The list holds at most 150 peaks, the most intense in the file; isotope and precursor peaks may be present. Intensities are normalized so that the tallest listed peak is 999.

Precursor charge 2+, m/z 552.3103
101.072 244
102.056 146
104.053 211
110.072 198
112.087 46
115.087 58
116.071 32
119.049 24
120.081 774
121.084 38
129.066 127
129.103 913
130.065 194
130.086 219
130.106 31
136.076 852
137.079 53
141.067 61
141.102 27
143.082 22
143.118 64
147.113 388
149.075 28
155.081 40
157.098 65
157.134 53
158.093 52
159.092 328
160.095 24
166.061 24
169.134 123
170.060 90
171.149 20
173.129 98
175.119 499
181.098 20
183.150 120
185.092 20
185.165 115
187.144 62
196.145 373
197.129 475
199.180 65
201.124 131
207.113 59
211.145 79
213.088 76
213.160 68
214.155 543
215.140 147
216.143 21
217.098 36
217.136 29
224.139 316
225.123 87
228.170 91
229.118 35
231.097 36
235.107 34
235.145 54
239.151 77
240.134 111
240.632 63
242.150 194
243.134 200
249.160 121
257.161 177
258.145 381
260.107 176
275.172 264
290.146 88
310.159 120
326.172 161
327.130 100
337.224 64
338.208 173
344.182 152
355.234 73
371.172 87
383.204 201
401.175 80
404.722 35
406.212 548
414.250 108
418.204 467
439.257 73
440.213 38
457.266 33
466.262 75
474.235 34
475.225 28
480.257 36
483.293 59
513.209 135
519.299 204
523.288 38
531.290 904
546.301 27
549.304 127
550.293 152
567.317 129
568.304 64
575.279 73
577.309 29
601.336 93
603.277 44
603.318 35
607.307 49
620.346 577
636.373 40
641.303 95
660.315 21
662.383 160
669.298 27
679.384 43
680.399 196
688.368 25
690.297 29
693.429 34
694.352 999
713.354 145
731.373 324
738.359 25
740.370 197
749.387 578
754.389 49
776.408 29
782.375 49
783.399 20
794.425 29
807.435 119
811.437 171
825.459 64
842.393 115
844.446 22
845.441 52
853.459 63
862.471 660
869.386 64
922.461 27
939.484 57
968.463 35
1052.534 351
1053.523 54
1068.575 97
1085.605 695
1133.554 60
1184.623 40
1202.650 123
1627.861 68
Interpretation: QLLETIMQK (99%)
Mods: none | Formula: C48H86N12O15S | Error: +0.4 ppm | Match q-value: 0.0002
Peak identities: a1 at 101.07 | imm(E) at 102.06 | imm(M) at 104.05 | y1-18 at 129.10 | y1-17 at 130.09 | y1-18 iso1 at 130.11 | y1 at 147.11 | a2 at 214.16 | b2-18 at 224.14 | b2-17 at 225.12 | b2 at 242.15 | y2-18 at 257.16 | y2-17 at 258.15 | y2 at 275.17 | int LET-18 at 326.17 | b3-18 at 337.22 | b3-17 at 338.21 | int LET at 344.18 | b3 at 355.23 | y3 at 406.21 | int LLET at 457.27 | b4-18 at 466.26 | int TIMQ at 474.24 | int ETIM at 475.23 | y4 at 519.30 | b5-18 at 567.32 | b5-17 at 568.30 | y5-17 at 603.32 | y5 at 620.35 | b6-18 at 680.40 | y6-18 at 731.37 | y6 at 749.39 | b7-18 at 811.44 | y7-17 at 845.44 | y7 at 862.47

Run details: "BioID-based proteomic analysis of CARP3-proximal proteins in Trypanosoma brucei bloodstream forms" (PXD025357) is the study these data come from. Taxon: Trypanosoma brucei. Digestion enzyme: trypsin. The measurements were made on Q Exactive. The peak lists were processed by MaxQuant, which moves fragments of known charge to their 1+ m/z.